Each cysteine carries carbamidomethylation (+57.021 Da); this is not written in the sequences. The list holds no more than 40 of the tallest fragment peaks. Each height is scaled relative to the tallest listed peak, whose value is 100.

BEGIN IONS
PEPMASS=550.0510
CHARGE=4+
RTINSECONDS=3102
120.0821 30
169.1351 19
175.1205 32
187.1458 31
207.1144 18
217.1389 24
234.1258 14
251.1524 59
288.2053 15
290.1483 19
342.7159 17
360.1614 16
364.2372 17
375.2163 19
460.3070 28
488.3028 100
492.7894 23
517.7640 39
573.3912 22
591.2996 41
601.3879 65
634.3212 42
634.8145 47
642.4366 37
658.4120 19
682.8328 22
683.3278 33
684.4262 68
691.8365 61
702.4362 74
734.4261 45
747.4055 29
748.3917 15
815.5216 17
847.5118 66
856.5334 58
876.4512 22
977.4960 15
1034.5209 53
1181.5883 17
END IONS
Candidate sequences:
* RAFIITLNSFGTELSKEDR	50%
* RAFIITINSFGTELSKEDR	50%
Measured neutral mass: 2196.175 Da
Assignments for the first candidate: 175.1205 = y1; 290.1483 = y2; 634.3212 = y5; 747.4055 = y6; 876.4512 = y7; 977.4960 = y8; 1034.5209 = y9; 517.7640 = y9^2; 1181.5883 = y10; 591.2996 = y10^2; 634.8145 = y11^2; 691.8365 = y12^2; 375.2163 = b3; 488.3028 = b4; 601.3879 = b5; 702.4362 = b6; 815.5216 = b7; 682.8328 = y12-H2O^2; 683.3278 = y12-NH3^2; 684.4262 = b6-H2O; 342.7159 = b6-H2O^2; 460.3070 = a4; 573.3912 = a5; 120.0821 = immonium F

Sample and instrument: The biological source of the sample is Homo sapiens. Proteins were proteolysed with trypsin. Ion dissociation was performed by HCD.